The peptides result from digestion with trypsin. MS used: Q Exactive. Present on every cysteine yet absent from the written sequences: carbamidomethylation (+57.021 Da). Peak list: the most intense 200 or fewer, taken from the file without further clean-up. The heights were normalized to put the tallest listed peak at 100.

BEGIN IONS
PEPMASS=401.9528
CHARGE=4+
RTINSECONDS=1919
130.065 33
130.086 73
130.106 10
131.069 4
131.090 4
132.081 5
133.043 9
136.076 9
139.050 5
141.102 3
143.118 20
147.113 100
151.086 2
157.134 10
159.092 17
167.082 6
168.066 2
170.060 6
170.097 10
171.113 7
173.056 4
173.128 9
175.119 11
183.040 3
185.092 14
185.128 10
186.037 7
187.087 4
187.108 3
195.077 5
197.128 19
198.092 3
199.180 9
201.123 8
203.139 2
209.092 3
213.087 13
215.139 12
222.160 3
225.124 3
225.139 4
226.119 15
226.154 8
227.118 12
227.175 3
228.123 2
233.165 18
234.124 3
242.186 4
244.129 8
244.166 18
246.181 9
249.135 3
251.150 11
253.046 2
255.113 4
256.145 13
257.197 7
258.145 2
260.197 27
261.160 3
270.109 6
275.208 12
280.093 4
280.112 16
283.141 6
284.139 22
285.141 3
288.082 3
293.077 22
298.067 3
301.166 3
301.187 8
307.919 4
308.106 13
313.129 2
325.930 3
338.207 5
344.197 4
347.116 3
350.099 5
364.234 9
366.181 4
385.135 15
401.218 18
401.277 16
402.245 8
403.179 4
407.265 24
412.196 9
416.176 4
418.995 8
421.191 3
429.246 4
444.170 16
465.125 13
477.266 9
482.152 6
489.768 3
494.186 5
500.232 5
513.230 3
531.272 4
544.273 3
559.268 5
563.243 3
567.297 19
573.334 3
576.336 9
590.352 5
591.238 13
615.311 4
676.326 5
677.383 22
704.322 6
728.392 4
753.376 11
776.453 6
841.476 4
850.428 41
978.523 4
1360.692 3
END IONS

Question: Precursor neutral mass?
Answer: The m/z less the proton mass (1.00728), all multiplied by 4, is 1603.782 Da.

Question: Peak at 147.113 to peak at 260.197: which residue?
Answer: Here the gap is 113.084, a match for leucine or isoleucine (L/I) with its residue mass of 113.084.

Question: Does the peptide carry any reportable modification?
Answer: Negative.

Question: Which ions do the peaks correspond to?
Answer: 147.11: y1; 260.20: y2; 407.27: y3; 567.30: y4; 753.38: y5; 850.43: y6; 978.52: y7; 489.77: y7++; 130.09: y1-NH3; 242.19: y2-H2O; 195.08: b2-NH3; 482.15: b5-NH3; 270.11: PDG internal; 288.08: DGD internal; 385.14: PDGD internal; 416.18: DGDK internal; 421.19: CFI internal; 429.25: GDKK internal; 444.17: PWC internal; 494.19: WCF internal; 513.23: PDGDK internal; 591.24: PWCF internal; 704.32: PWCFI internal; 133.04: imm C(cam); 159.09: imm W; 131.09: y1-NH3 iso1

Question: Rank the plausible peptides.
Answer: NPDGDKKPWCFIK
ID confidence: 0.99
Lower-ranked matches: nothing close